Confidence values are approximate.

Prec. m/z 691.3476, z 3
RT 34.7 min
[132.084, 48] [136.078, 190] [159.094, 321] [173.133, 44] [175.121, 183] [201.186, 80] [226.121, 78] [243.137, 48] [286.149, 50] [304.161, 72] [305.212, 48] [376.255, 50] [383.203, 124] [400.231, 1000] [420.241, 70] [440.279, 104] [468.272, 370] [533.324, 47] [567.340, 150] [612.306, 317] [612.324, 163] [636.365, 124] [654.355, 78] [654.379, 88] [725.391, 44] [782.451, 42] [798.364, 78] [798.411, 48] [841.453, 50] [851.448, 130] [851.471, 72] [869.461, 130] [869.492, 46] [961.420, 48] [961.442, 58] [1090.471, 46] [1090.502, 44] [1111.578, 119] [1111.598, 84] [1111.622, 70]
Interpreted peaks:
y1	175.121
y3	400.231
y5	612.306
y7	961.442
y8	1090.502
b1	468.272
b2	567.340
b3	654.379
b6	869.461
b8	1111.598
y2-NH3	286.149
y3-NH3	383.203
b3-H2O	636.365
b6-H2O	851.448
a1	440.279
immonium Y	136.078
immonium W	159.094
intact tag	305.212
Best hit: (itraq8)-YVSAGSIEYWPDPQR [firm]
Precursor mass error: -5.2 ppm; Intensity explained: 71%; Backbone bonds with an ion: 9 of 14; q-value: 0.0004; Precursor neutral mass: 2071.021 Da; Residues the ladder does not order: A4-S6, Y9-W10, P11-D12, P13-Q14

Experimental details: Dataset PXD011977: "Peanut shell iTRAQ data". This one is from Arachis hypogaea. Cleaved with trypsin. Analysis was carried out on TripleTOF 5600.